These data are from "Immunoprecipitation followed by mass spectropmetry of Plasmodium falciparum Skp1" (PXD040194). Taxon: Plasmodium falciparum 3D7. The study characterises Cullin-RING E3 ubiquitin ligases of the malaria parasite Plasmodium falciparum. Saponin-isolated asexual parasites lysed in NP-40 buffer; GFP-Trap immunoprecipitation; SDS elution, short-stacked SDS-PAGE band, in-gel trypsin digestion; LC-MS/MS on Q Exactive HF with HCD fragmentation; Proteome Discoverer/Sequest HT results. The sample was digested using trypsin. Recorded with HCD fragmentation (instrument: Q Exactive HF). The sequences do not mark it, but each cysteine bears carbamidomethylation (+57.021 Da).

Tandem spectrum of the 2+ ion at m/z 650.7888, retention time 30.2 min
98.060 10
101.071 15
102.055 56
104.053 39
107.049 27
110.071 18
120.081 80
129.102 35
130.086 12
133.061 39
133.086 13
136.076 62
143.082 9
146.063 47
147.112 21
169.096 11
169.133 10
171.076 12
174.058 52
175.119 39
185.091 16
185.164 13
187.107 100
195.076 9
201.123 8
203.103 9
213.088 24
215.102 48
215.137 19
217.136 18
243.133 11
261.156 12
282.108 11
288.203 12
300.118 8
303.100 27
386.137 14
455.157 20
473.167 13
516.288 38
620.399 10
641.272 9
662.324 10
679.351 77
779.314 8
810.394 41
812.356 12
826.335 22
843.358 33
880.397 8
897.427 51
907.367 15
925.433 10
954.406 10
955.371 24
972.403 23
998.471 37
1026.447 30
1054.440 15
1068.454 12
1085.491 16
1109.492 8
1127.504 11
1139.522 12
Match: [Acetyl]-METSMYNNLR
How sure: firm, 99%
Modified residues: acetylation on the N-terminus | Molecular formula: C53H85N15O19S2 | Matched intensity: 41% | Cleavages seen: 8 of 9 | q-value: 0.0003 | From protein: Dynamin-like protein (PF3D7_1145400, Q8IHR4) | Protein positions: 1-10 | Species: Plasmodium falciparum | Measured neutral mass: 1299.563 Da | Residues whose order the peaks leave open: none
Peak labels: 175.119 [y1], 288.203 [y2], 516.288 [y4], 679.351 [y5], 810.394 [y6], 897.427 [y7], 998.471 [y8], 1127.504 [y9], 174.058 [b1], 303.100 [b2], 662.324 [y5-NH3], 880.397 [y7-NH3], 386.137 [b3-H2O], 473.167 [b4-H2O], 146.063 [a1], 102.055 [imm. E], 104.053 [imm. M], 136.076 [imm. Y]